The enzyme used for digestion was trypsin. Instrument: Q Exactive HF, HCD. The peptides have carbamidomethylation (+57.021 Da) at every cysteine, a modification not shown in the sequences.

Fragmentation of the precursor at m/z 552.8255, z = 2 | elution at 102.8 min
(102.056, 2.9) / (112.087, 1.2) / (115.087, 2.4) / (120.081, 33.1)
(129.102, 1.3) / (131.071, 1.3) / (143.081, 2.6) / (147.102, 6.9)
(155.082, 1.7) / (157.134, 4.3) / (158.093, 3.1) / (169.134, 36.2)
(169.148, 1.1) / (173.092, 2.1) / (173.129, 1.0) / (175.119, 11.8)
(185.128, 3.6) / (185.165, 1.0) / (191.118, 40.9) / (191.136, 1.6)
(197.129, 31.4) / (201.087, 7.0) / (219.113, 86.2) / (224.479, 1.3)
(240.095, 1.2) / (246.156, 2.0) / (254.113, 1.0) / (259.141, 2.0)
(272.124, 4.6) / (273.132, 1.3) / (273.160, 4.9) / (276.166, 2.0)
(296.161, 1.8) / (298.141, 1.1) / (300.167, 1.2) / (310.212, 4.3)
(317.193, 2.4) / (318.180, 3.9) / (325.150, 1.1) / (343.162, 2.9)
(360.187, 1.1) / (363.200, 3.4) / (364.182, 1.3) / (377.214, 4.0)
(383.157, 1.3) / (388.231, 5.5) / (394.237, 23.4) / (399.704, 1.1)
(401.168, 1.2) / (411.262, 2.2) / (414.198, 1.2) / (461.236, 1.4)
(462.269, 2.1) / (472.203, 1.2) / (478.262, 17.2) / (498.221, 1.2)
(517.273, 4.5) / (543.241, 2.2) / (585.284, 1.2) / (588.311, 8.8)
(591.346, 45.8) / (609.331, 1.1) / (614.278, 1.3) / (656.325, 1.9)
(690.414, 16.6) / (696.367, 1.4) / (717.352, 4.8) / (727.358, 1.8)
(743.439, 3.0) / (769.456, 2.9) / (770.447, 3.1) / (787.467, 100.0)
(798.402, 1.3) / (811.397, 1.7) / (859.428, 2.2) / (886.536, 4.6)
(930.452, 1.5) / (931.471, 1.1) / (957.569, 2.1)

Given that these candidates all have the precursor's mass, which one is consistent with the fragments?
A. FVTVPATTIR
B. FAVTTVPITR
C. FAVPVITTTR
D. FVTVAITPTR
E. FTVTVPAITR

FAVPVITTTR (C). Series b and y, matched ions: 2 for A, 8 for B, 12 for C, 3 for D and 3 for E.

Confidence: near certain, 99%
Peak labels: y(1) (175.119), y(2) (276.166), y(3) (377.214), y(4) (478.262), y(5) (591.346), y(6) (690.414), y(7) (787.467), y(7)^2 (394.237), y(8) (886.536), y(9) (957.569), b(2) (219.113), b(3) (318.180), y(1)-NH3 (158.093), y(2)-NH3 (259.141), y(3)-NH3 (360.187), y(4)-NH3 (461.236), y(7)-H2O (769.456), y(7)-NH3 (770.447), b(3)-H2O (300.167), a(2) (191.118), int. VP-CO (169.134), int. VP (197.129), int. PVI (310.212), int. PVIT (411.262), immonium R-NH3 (112.087), immonium F (120.081)